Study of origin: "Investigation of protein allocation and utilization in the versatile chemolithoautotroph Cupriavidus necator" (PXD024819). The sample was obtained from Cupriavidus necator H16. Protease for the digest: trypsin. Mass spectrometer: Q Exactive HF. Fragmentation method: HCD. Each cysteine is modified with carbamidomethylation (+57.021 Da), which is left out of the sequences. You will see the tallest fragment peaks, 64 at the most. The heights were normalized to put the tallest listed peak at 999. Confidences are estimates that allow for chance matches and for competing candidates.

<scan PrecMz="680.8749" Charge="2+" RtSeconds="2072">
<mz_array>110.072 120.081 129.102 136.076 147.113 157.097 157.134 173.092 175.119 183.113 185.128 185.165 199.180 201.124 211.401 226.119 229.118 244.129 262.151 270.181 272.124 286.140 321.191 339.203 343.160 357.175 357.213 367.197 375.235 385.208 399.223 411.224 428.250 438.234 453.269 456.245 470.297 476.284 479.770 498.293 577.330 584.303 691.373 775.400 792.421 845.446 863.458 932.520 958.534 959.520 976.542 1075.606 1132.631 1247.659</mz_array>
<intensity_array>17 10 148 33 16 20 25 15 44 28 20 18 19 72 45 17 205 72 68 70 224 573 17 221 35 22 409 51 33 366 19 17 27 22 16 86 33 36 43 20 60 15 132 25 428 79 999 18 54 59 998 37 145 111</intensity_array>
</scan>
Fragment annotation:
int. GV-CO 129.102
int. GV 157.097
int. IA-CO 157.134
int. AT 173.092
y1 175.119
int. IA 185.128
a2 201.124
b2 229.118
y2 262.151
int. GVI 270.181
int. DGV 272.124
b3 286.140
a4 357.213
b4-H2O 367.197
y3 375.235
b4 385.208
a5 470.297
y4 476.284
y9-H2O^2 479.770
b5 498.293
y5 577.330
y6 691.373
y7-NH3 775.400
y7 792.421
y8-H2O 845.446
y8 863.458
y9-H2O 958.534
y9-NH3 959.520
y9 976.542
y10 1075.606
y11 1132.631
y12 1247.659
Peptide: IDGVIATNTTISR
Confidence in the match: secure, 99%
Monoisotopic mass: 1359.7358 Da
Error: -0.4 ppm
Intensity explained: 88%
Bond coverage: 12 of 12
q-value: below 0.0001
Species: Cupriavidus necator
Order taken from the database: none